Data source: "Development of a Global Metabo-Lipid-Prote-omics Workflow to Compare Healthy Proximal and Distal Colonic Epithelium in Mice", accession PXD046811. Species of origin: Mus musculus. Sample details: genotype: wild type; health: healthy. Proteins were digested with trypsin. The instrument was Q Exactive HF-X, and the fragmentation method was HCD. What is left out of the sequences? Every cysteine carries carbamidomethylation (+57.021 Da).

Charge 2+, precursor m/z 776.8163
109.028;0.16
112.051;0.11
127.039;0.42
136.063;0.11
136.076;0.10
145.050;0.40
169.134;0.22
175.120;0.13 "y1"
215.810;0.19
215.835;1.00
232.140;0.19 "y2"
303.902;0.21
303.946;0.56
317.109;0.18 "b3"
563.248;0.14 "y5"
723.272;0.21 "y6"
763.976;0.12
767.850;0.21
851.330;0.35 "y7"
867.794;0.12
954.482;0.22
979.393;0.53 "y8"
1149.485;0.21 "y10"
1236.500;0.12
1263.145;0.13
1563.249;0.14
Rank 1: SNDSGIQQCSEDGR
Assignment confidence: confident, 99%
Elemental formula: C57H93N21O28S
Calculated mass: 1551.6220 Da
Precursor error: -2.5 ppm
Explained intensity: 30%
Backbone bonds with an ion: 8 of 13
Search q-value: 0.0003
Species: Mus musculus